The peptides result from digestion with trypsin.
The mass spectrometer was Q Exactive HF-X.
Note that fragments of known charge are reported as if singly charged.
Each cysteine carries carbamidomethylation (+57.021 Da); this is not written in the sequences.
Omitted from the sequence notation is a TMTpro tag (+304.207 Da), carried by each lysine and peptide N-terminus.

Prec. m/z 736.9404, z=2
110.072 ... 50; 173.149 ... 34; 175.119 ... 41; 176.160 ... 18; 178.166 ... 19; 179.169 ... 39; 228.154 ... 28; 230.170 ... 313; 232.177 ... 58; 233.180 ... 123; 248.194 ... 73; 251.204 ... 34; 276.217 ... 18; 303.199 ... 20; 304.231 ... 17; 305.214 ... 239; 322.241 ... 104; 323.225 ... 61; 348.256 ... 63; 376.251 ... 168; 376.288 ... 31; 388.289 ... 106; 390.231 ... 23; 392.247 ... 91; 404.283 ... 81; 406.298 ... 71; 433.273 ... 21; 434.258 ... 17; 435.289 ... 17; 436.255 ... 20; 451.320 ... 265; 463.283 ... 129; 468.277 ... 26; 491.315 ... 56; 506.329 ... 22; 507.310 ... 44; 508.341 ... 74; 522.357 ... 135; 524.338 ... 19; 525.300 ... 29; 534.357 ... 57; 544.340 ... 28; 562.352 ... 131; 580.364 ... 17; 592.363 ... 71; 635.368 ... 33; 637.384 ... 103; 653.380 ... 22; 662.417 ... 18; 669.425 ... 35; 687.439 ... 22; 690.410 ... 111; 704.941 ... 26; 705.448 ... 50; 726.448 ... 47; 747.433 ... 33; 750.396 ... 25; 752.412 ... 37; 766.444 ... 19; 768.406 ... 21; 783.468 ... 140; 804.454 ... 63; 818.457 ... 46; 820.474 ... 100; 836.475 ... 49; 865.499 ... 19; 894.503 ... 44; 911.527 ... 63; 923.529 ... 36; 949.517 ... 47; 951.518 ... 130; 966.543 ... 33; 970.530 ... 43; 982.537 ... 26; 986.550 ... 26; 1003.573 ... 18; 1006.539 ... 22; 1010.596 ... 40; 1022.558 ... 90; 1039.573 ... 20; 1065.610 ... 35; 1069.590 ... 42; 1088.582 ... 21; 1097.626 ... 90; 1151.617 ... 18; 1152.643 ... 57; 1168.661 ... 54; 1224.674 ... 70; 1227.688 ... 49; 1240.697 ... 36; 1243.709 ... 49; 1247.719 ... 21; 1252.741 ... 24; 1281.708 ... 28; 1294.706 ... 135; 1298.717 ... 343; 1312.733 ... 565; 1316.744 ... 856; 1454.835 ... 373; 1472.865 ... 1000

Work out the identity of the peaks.
451.320 y1 +K, 522.357 y2 +A, 669.425 y3 +F, 726.448 y4 +G, 783.468 y5 +G, 911.527 y6 +Q, 1010.596 y7 +V, 1097.626 y8 +S, 376.251 b1 +A, 463.283 b2 +S, 562.352 b3 +V, 690.410 b4 +Q, 747.433 b5 +G, 804.454 b6 +G, 951.518 b7 +F, 1022.558 b8 +A, 766.444 y5-NH3, 894.503 y6-NH3, 544.340 b3-H2O, 348.256 a1, 435.289 a2, 534.357 a3, 662.417 a4, 923.529 a7, 1472.865 parent, 305.214 whole tag

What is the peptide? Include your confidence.
ASVQGGFAK (99%)

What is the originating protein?
Ferroptosis suppressor protein 1 (AIFM2, A0A9F2RBK9), residues 54 to 62.

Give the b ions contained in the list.
b1, b2, b3, b4, b5, b6, b7 and b8.

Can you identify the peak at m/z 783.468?
The ion y5 gives the peak at m/z 783.468; it corresponds to the last 5 residues (GGFAK), charge 1+.